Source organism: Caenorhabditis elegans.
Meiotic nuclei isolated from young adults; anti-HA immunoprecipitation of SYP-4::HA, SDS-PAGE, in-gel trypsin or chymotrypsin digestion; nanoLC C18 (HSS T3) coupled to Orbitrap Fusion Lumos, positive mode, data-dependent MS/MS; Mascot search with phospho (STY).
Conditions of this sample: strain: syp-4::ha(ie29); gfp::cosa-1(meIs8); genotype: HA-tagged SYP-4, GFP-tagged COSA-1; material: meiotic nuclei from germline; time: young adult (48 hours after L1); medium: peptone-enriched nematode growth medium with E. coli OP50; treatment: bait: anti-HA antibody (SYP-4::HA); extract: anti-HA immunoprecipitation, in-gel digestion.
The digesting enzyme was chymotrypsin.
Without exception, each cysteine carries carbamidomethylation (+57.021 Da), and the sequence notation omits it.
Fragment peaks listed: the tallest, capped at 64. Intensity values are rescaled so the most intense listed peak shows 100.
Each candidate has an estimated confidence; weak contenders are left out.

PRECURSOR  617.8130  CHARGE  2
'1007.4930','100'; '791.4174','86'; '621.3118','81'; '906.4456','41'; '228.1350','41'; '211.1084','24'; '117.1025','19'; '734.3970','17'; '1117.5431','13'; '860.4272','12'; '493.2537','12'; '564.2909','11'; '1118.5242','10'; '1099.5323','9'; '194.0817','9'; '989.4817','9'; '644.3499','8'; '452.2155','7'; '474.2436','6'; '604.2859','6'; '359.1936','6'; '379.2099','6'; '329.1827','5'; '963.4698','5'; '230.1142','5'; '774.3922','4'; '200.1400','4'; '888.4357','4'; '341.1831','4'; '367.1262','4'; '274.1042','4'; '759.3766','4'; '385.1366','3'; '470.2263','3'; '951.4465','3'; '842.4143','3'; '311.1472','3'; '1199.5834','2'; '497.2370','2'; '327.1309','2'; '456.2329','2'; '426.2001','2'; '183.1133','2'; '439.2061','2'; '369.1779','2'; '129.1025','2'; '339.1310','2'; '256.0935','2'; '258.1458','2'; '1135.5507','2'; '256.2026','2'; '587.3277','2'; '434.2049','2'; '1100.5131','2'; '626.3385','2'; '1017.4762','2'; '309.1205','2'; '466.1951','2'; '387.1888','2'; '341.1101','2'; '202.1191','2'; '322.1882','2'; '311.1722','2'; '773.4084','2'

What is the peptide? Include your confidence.
VQTN(deam)GIGANGRF
P(correct): 0.99
Other possibilities: none in contention

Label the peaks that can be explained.
200.1400: a2
202.1191: internal QT-CO
211.1084: b2-NH3
228.1350: b2
230.1142: internal QT
256.0935: internal TN(deam)G-H2O
274.1042: internal TN(deam)G
311.1722: b3-H2O
322.1882: y2
329.1827: b3
379.2099: y3
387.1888: internal TN(deam)GI
426.2001: b4-H2O
493.2537: y4
564.2909: y5
604.2859: y6-NH3
621.3118: y6
734.3970: y7
774.3922: y8-NH3
791.4174: y8
906.4456: y9
989.4817: y10-H2O
1007.4930: y10
1117.5431: y11-H2O
1118.5242: y11-NH3
1135.5507: y11

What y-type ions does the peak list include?
y2, y3, y4, y5, y6, y7, y8, y9, y10 and y11.

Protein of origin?
Histone H1.5 (hil-5, O01833), residues 98 to 109.

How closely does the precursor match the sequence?
The computed m/z is 617.8124; the error is therefore +1.0 ppm.